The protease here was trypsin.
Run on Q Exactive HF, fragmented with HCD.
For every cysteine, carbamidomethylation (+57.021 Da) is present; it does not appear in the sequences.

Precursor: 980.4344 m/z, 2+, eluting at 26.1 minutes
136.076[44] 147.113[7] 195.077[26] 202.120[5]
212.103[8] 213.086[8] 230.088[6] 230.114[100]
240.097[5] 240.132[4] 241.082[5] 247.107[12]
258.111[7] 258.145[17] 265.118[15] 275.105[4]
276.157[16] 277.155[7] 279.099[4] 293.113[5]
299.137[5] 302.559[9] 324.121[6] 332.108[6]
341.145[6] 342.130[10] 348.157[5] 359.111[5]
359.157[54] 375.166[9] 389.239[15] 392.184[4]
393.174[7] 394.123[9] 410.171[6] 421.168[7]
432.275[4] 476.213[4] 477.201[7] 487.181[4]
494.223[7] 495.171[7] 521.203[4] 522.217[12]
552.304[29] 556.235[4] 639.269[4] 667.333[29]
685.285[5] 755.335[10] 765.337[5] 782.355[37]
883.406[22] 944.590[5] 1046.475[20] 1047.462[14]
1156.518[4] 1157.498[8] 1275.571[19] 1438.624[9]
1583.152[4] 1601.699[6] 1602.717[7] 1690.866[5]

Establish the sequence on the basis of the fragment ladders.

With a charge of 2+, the precursor at m/z 980.4344 amounts to 1958.854 Da as a neutral molecule.

Start at 19.018 (water plus a proton) and follow the y series from the C-terminus:
y1 147.113: +128.095 = K
y2 276.157: +129.044 = E
y3 389.239: +113.082 = L/I
y4 552.304: +163.065 = Y
y5 667.333: +115.029 = D
y6 782.355: +115.022 = maybe D
y7 883.406: +101.051 = T
y8 1046.475: +163.069 = Y
y10 1275.571: +229.096 = possibly Q + T
y11 1438.624: +163.053 = Y
y12 1601.699: +163.075 = Y
Whole peptide (MH+) minus the last y ion: 358.16 = a gap, not read here

From the N-terminus, the b series, with one proton (1.007) as its origin:
b2 230.114: +229.107 = possibly Q + T
b3 359.157: +129.043 = E
b4 522.217: +163.060 = Y
b5 685.285: +163.068 = Y

Together the steps give [229.107 Da]EYY[229.096 Da]YT[115.022 Da]DYLEK, with each open stretch written as its mass. L = Leu or Ile.

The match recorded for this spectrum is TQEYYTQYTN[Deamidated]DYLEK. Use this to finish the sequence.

- TQ: calculated 229.106, observed 229.107
- TQ: calculated 229.106, observed 229.096
- N[Deamidated]: calculated 115.027, observed 115.022
Calculated mass 1958.842 Da; observed 1958.854 Da.

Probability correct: 0.99
Matched peaks: 230.114 is b2, 359.157 is b3, 136.076 is immonium Y, 782.355 is y6, 667.333 is y5, 552.304 is y4, 883.406 is y7, 1046.475 is y8, 1275.571 is y10, 258.145 is y2-H2O, 276.157 is y2, 389.239 is y3, 265.118 is internal YT, 247.107 is internal YT-H2O, 522.217 is b4, 342.130 is b3-NH3, 394.123 is internal N[Deamidated]DY, 1438.624 is y11, 213.086 is b2-NH3, 1157.498 is y9-NH3, 212.103 is b2-H2O, 495.171 is internal YTN[Deamidated]D, 494.223 is a4, 147.113 is y1, 277.155 is internal YL, 258.111 is internal QE, 1601.699 is y12, 341.145 is b3-H2O, 332.108 is internal TN[Deamidated]D, 685.285 is b5, 240.097 is internal QE-H2O, 765.337 is y6-NH3, 293.113 is internal EY, 202.120 is a2, 279.099 is internal DY, 392.184 is internal DYL, 275.105 is internal EY-H2O, 1156.518 is y9-H2O